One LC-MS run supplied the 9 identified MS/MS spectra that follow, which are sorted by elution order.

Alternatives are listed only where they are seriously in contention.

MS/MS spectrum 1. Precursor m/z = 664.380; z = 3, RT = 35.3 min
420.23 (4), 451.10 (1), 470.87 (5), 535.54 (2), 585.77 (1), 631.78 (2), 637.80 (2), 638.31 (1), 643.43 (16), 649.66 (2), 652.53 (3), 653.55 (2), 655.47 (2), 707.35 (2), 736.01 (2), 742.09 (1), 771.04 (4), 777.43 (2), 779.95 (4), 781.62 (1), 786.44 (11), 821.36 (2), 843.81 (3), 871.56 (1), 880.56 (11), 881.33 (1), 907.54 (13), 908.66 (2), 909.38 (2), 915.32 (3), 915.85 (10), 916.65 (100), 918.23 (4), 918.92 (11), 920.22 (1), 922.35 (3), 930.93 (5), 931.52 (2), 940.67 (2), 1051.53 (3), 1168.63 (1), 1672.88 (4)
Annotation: 940.67 -> y3 +GK(tmtpro)K(tmtpro), 470.87 -> y3^2+, 736.01 -> y8^2+, 786.44 -> y9^2+ +T, 420.23 -> b1 +(tmtpro)-D, 707.35 -> b4 +TGE, 821.36 -> b5 +N, 922.35 -> b6 +T, 1051.53 -> b7 +E, 771.04 -> b9^2+ +GK(tmtpro)
Leading candidate: (tmtpro)-DTGENTEGK(tmtpro)K(tmtpro)
Match confidence: 0.90
Modified residues: a TMTpro tag on the N-terminus, a TMTpro tag on K9 and a TMTpro tag on K10
Chemical formula: C66[13C]21H146N16[15N]6O29
Monoisotopic mass: 1990.1153 Da
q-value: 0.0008

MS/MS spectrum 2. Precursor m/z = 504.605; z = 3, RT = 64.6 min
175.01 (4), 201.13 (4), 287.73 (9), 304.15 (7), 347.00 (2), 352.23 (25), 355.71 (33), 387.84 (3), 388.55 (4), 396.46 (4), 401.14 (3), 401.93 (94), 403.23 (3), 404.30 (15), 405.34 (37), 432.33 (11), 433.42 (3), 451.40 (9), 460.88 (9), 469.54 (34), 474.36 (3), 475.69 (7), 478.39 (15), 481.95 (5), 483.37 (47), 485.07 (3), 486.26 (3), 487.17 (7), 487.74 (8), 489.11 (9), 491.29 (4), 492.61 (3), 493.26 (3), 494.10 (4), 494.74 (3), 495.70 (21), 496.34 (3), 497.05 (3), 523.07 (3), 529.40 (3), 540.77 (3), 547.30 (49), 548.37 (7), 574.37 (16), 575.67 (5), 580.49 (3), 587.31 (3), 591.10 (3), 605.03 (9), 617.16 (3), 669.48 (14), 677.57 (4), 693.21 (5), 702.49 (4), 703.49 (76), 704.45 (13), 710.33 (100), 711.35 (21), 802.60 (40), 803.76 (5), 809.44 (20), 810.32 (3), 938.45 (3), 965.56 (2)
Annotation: 304.15 -> y2 +ER, 432.33 -> y3 +Q, 547.30 -> y4 +D, 710.33 -> y5 +Y, 355.71 -> y5^2+, 809.44 -> y6 +V, 405.34 -> y6^2+, 938.45 -> y7 +E, 469.54 -> y7^2+, 404.30 -> b1 +(tmtpro)-V, 574.37 -> b3 +VA, 287.73 -> b3^2+, 703.49 -> b4 +E, 352.23 -> b4^2+, 802.60 -> b5 +V, 401.93 -> b5^2+, 965.56 -> b6 +Y, 483.37 -> b6^2+, 605.03 -> b8^2+ +DQ, 669.48 -> b9^2+ +E, 460.88 -> y7-H2O^2+, 433.42 -> y3 13C, 548.37 -> y4 13C, 704.45 -> b4 13C, 711.35 -> y5 13C, 803.76 -> b5 13C, 810.32 -> y6 13C
Leading candidate: (tmtpro)-VVAEVYDQER
Match confidence: 0.99
Modified residues: a TMTpro tag on the N-terminus
Chemical formula: C60[13C]7H107N15[15N]2O22
Monoisotopic mass: 1510.7952 Da
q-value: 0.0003

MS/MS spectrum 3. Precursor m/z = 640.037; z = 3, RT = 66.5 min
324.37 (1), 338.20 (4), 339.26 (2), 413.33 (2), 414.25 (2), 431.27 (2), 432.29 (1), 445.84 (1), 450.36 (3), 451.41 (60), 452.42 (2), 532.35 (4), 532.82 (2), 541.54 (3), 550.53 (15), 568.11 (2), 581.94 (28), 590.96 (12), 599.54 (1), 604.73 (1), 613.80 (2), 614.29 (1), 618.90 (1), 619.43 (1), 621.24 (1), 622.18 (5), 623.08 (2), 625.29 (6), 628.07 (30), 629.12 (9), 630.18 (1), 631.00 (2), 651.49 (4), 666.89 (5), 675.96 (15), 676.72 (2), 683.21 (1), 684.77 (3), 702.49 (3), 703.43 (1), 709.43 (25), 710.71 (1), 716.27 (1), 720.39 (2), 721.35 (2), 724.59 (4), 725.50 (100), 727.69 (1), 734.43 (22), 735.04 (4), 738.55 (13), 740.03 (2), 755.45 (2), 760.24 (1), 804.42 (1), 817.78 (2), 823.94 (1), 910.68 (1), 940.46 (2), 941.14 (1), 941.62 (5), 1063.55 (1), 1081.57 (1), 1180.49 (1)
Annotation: 451.41 -> y1 +K(tmtpro), 550.53 -> y2 +V, 651.49 -> y3 +T, 738.55 -> y4 +S, 721.35 -> b4, 541.54 -> b8^2+, 734.43 -> b12^2+, 581.94 -> b9-H2O^2+, 675.96 -> b11-H2O^2+, 725.50 -> b12-H2O^2+, 452.42 -> y1 13C
Leading candidate: (tmtpro)-TDSITTGTVSTVK(tmtpro)
Match confidence: 0.99
Modified residues: a TMTpro tag on the N-terminus and a TMTpro tag on K13
Chemical formula: C70[13C]14H146N16[15N]4O29
Monoisotopic mass: 1917.0916 Da
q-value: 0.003

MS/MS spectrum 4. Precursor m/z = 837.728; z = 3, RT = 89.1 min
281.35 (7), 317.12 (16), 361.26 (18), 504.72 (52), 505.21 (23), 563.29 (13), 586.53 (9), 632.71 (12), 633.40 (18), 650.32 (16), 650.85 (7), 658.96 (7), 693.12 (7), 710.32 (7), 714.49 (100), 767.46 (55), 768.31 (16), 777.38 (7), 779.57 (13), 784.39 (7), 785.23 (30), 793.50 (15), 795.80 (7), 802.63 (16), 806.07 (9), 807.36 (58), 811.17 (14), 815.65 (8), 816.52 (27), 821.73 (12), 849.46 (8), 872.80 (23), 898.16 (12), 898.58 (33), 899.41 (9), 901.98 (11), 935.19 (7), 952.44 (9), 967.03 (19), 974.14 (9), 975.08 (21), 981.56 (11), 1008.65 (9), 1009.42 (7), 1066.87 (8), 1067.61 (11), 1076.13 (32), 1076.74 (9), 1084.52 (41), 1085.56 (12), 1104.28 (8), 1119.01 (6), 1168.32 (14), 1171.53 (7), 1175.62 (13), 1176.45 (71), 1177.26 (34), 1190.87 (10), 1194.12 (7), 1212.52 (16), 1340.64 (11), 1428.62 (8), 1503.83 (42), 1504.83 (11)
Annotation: 361.26 -> y3 +SVR, 563.29 -> y5 +SD, 710.32 -> y6 +F, 767.46 -> y7 +G, 898.58 -> y8 +M, 1084.52 -> y9 +W, 1212.52 -> y10 +Q, 1340.64 -> y11 +Q, 1503.83 -> y12 +Y, 633.40 -> b3 +(tmtpro)-RGD, 317.12 -> b3^2+, 1008.65 -> b6 +YPD, 504.72 -> b6^2+, 1171.53 -> b7 +Y, 586.53 -> b7^2+, 650.32 -> b8^2+ +Q, 714.49 -> b9^2+ +Q, 807.36 -> b10^2+ +W, 872.80 -> b11^2+ +M, 975.08 -> b13^2+ +GF, 1076.13 -> b15^2+ +SD, 849.46 -> y14-H2O^2+, 779.57 -> b4-NH3, 768.31 -> y7 13C, 899.41 -> y8 13C, 1085.56 -> y9 13C, 1504.83 -> y12 13C
Leading candidate: (tmtpro)-RGDYPDYQQWMGFSDSVR
Match confidence: 0.99
Modified residues: a TMTpro tag on the N-terminus
Chemical formula: C105[13C]7H160N28[15N]2O34S
Monoisotopic mass: 2510.1609 Da
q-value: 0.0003

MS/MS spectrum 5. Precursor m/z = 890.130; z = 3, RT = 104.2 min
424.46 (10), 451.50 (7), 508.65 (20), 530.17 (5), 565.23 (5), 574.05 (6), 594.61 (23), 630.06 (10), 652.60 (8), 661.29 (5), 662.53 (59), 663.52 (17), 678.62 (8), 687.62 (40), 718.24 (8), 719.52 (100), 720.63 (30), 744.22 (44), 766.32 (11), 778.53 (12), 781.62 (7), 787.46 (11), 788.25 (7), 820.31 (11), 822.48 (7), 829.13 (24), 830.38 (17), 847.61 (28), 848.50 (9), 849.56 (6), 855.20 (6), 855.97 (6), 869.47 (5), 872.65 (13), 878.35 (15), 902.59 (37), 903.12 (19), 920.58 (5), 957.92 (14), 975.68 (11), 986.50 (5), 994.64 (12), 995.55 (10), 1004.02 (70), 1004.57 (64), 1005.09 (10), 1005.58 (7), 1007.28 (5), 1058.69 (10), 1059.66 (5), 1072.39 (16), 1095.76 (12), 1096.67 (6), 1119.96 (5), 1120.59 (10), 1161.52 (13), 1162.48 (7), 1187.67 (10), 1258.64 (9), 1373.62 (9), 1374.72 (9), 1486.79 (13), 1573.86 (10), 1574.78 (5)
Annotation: 451.50 -> y1 +K(tmtpro), 662.53 -> y4 +PGG, 719.52 -> y5 +G, 847.61 -> y6 +Q, 424.46 -> y6^2+, 994.64 -> y7 +F, 1095.76 -> y8 +T, 652.60 -> b3 +(tmtpro)-LAY, 781.62 -> b4 +E, 1058.69 -> b6 +NY, 1187.67 -> b7 +E, 594.61 -> b7^2+, 1258.64 -> b8 +A, 630.06 -> b8^2+, 1373.62 -> b9 +D, 687.62 -> b9^2+, 1486.79 -> b10 +L, 744.22 -> b10^2+, 1573.86 -> b11 +S, 787.46 -> b11^2+, 975.68 -> b14^2+ +TFQ, 1004.02 -> b15^2+ +G, 678.62 -> b9-H2O^2+, 778.53 -> b11-H2O^2+, 829.13 -> b12-H2O^2+, 902.59 -> b13-H2O^2+, 1072.39 -> b17-H2O^2+, 663.52 -> y4 13C, 720.63 -> y5 13C, 848.50 -> y6 13C, 995.55 -> y7 13C, 1059.66 -> b6 13C, 1096.67 -> y8 13C, 1374.72 -> b9 13C, 1574.78 -> b11 13C
Leading candidate: (tmtpro)-LAYENYEADLSTFQGPGGK(tmtpro)
Match confidence: 0.99
Modified residues: a TMTpro tag on the N-terminus and a TMTpro tag on K19
Chemical formula: C108[13C]14H184N24[15N]4O38
Monoisotopic mass: 2667.3677 Da
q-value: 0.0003

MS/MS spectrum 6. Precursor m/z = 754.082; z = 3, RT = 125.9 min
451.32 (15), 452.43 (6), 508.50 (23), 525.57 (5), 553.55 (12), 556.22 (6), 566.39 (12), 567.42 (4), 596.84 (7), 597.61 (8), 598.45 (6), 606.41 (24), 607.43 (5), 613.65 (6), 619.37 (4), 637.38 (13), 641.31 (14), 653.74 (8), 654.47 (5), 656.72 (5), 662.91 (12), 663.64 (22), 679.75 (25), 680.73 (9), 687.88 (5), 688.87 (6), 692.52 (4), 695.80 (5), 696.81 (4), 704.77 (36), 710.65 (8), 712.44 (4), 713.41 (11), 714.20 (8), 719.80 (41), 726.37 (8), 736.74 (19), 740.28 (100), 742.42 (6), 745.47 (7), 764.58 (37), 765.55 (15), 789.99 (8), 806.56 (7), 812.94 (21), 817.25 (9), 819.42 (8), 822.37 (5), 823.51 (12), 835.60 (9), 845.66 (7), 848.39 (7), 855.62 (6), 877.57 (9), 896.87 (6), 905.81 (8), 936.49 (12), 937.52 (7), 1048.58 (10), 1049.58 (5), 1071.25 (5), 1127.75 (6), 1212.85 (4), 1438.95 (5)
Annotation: 553.55 -> y5, 764.58 -> y7 +PN, 835.60 -> y8 +A, 936.49 -> y9 +T, 525.57 -> y10^2+ +L, 1212.85 -> y11 +Y, 1048.58 -> b6, 662.91 -> b8^2+ +YL, 713.41 -> b9^2+ +T, 704.77 -> b9-H2O^2+, 740.28 -> b10-H2O^2+, 845.66 -> b12-H2O^2+, 765.55 -> y7 13C, 937.52 -> y9 13C
Leading candidate: (tmtpro)-LLEC(cam)LDYLTAPNPPAIR
Match confidence: 0.90
Modified residues: a TMTpro tag on the N-terminus and carbamidomethylation on C4
Chemical formula: C96[13C]7H167N23[15N]2O29S
Monoisotopic mass: 2259.2258 Da
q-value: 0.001

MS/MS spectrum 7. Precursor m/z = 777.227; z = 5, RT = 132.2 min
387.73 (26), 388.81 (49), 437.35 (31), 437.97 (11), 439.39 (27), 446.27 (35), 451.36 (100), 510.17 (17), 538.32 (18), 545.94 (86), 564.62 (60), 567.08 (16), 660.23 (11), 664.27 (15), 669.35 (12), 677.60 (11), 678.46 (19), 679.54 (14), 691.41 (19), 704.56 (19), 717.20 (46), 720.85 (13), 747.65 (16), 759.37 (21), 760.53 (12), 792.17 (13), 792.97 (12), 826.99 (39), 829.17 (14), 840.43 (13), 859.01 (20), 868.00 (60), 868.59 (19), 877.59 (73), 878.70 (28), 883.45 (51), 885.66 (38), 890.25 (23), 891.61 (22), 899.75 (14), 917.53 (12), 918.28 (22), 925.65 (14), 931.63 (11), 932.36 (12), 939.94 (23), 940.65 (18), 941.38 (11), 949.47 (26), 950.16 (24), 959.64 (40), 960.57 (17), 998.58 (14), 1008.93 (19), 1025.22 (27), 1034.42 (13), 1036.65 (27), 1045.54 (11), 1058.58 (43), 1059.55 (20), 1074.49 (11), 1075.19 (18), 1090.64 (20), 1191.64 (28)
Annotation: 451.36 -> y1 +K(tmtpro), 564.62 -> y2 +L, 388.81 -> y4^2+ +PD, 877.59 -> y5 +T, 868.00 -> y13^2+, 691.41 -> b4, 891.61 -> b6 +TV, 1090.64 -> b8 +QA, 1025.22 -> b18^2+, 878.70 -> y5 13C
Leading candidate: (tmtpro)-VGTETVQAPGSLVISAYAVC(cam)PDITATVTPDLK(tmtpro)
Match confidence: 0.90
Modified residues: a TMTpro tag on the N-terminus, carbamidomethylation on C20 and a TMTpro tag on K32
Chemical formula: C160[13C]14H287N37[15N]4O55S
Monoisotopic mass: 3881.0993 Da
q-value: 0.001

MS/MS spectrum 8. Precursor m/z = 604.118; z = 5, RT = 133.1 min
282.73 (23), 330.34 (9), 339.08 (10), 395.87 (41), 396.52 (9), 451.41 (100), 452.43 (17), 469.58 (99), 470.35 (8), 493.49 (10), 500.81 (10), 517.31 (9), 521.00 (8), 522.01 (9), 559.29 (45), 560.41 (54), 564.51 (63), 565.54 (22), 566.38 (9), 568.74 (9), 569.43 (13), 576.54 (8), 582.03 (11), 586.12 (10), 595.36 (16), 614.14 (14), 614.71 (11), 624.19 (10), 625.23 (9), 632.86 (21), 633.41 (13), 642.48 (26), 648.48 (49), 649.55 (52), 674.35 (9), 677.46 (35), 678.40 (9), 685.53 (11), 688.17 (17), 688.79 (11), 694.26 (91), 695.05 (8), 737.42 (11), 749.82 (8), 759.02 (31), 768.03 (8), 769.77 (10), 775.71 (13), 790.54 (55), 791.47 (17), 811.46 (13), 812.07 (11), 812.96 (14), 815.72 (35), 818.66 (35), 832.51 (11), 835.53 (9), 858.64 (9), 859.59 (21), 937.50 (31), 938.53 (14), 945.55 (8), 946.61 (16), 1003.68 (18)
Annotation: 451.41 -> y1 +K(tmtpro), 564.51 -> y2 +L, 282.73 -> y2^2+, 835.53 -> y11^2+, 677.46 -> b4, 790.54 -> b5 +L, 937.50 -> b6 +F, 674.35 -> b10^2+, 811.46 -> b12^2+ +NC(cam), 452.43 -> y1 13C, 565.54 -> y2 13C, 678.40 -> b4 13C, 791.47 -> b5 13C, 938.53 -> b6 13C
Leading candidate: (tmtpro)-DVSALFPDVVNC(cam)MQTDNLELK(tmtpro)
Match confidence: 0.90
Modified residues: a TMTpro tag on the N-terminus, carbamidomethylation on C12 and a TMTpro tag on K21
Chemical formula: C119[13C]14H216N28[15N]4O42S2
Monoisotopic mass: 3015.5542 Da
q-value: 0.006

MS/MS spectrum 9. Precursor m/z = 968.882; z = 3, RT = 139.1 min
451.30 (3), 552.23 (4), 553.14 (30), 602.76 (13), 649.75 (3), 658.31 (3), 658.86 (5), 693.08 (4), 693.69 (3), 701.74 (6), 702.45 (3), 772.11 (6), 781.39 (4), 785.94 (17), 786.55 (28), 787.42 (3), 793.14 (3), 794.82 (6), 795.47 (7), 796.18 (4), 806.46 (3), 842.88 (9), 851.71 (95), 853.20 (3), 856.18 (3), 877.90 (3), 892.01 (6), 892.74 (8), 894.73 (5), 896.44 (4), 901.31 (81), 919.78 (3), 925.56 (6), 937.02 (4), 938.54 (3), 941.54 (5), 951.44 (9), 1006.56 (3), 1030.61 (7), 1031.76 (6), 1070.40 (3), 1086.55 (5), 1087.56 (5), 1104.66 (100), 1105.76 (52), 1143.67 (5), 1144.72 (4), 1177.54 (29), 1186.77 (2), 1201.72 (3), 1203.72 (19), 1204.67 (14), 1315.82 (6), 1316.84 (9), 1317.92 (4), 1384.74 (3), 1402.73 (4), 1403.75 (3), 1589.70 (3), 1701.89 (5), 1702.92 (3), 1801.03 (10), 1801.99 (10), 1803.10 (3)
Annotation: 451.30 -> y1 +K(tmtpro), 1104.66 -> y7, 553.14 -> y7^2+, 1203.72 -> y8 +V, 602.76 -> y8^2+, 1316.84 -> y9 +I, 853.20 -> y12^2+ +DSW, 1201.72 -> y19^2+, 1030.61 -> b7, 1143.67 -> b8 +L, 1315.82 -> b10 +GD, 658.31 -> b10^2+, 1402.73 -> b11 +S, 1701.89 -> b13 +WI, 851.71 -> b13^2+, 1801.03 -> b14 +V, 901.31 -> b14^2+, 1177.54 -> b19^2+, 1186.77 -> y8-NH3, 1384.74 -> b11-H2O, 693.08 -> b11-H2O^2+, 785.94 -> b12-H2O^2+, 892.01 -> b14-H2O^2+, 842.88 -> b13-H2O^2+ or b13-NH3^2+, 1105.76 -> y7 13C, 1204.67 -> y8 13C, 1317.92 -> y9 13C, 1403.75 -> b11 13C, 1702.92 -> b13 13C, 1801.99 -> b14 13C
Leading candidate: (tmtpro)-VVNLNGELGDSWIVPLDNLTK(tmtpro)
Match confidence: 0.99
Modified residues: a TMTpro tag on the N-terminus and a TMTpro tag on K21
Chemical formula: C119[13C]14H216N28[15N]4O39
Monoisotopic mass: 2903.6254 Da
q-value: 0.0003

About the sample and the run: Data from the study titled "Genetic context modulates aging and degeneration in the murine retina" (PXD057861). Sample from Mus musculus. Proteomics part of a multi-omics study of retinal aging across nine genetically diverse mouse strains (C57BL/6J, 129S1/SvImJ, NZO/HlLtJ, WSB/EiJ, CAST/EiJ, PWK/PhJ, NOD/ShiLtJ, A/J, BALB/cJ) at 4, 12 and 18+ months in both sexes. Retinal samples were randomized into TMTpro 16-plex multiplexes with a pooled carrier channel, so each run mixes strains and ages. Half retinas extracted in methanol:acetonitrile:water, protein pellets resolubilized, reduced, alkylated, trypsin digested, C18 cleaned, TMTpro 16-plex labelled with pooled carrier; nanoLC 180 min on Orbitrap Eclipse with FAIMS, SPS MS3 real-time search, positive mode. Sample conditions: material: retina; mixed conditions: nine mouse strains at 4, 12 and 18 months, both sexes, plus pooled carrier channel. Digestion was done with trypsin. MS2 spectra: CID, acquired on Orbitrap Eclipse. The fragment scans are low resolution (about ±0.5 m/z).